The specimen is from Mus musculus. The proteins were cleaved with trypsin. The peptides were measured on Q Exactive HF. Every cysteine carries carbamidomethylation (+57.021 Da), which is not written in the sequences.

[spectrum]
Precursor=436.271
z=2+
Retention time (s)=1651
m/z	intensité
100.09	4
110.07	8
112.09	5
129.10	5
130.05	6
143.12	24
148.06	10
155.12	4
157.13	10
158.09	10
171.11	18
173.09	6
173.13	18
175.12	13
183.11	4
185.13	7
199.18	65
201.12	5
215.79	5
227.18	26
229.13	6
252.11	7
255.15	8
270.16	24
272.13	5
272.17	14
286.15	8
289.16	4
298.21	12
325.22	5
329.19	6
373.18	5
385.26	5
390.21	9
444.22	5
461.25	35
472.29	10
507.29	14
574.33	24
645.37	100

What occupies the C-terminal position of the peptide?
Arginine (R).

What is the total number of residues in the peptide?
Residue count: 9.

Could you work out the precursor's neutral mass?
Using (m/z − 1.00728) × 2, the mass is 870.527 Da.

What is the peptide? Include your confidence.
- LIAIATGGR (99%)

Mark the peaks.
175.12 (y1 +R), 289.16 (y3 +GG), 390.21 (y4 +T), 461.25 (y5 +A), 574.33 (y6 +I), 645.37 (y7 +A), 227.18 (b2 +LI), 298.21 (b3 +A), 158.09 (y1-NH3), 272.13 (y3-NH3), 373.18 (y4-NH3), 444.22 (y5-NH3), 199.18 (a2), 157.13 (int. IA-CO), 173.09 (int. AT), 185.13 (int. IA), 112.09 (immonium R-NH3)

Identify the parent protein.
T-complex protein 1 subunit epsilon (Cct5, P80316), residues 332 to 340.

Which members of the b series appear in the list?
b2 and b3.